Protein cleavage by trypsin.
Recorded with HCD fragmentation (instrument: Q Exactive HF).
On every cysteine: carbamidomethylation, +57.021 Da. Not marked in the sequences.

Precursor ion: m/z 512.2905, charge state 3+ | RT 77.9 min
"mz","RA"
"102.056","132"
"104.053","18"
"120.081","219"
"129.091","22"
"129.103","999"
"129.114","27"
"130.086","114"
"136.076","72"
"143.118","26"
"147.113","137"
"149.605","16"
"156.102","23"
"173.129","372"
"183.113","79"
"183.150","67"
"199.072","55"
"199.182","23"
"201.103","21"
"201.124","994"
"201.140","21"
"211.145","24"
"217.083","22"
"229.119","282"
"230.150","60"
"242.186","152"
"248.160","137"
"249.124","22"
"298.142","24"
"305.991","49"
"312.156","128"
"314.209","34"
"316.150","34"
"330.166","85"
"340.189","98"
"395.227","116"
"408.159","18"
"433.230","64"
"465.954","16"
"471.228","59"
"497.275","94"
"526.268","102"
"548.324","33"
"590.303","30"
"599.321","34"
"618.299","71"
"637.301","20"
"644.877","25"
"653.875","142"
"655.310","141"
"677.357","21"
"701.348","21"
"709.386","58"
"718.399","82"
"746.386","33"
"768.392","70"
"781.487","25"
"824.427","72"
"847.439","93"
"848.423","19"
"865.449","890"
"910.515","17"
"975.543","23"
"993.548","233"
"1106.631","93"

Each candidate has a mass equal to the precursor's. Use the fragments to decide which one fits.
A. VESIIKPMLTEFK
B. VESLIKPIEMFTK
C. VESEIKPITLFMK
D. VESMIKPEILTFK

Answer: B
Ion matches (b and y): 11 for A, 15 for B, 5 for C and 6 for D.

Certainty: confident, 99%
Peaks accounted for: 147.11 = y1 | 248.16 = y2 | 395.23 = y3 | 526.27 = y4 | 655.31 = y5 | 768.39 = y6 | 865.45 = y7 | 433.23 = y7²⁺ | 993.55 = y8 | 497.28 = y8²⁺ | 1106.63 = y9 | 653.88 = y11²⁺ | 718.40 = y12²⁺ | 229.12 = b2 | 316.15 = b3 | 129.10 = y1-H2O | 130.09 = y1-NH3 | 230.15 = y2-H2O | 637.30 = y5-H2O | 847.44 = y7-H2O | 848.42 = y7-NH3 | 975.54 = y8-H2O | 644.88 = y11-H2O²⁺ | 709.39 = y12-H2O²⁺ | 298.14 = b3-H2O | 201.12 = a2 | 183.15 = PI-CO internal | 199.07 = ES-H2O internal | 211.15 = PI internal | 217.08 = ES internal | 242.19 = IK internal | 249.12 = FT internal | 312.16 = ESL-H2O internal | 314.21 = SLI internal | 330.17 = ESL internal | 340.19 = PIE internal | 408.16 = EMF internal | 471.23 = PIEM internal | 618.30 = PIEMF internal | 102.06 = immonium E | 104.05 = immonium M | 120.08 = immonium F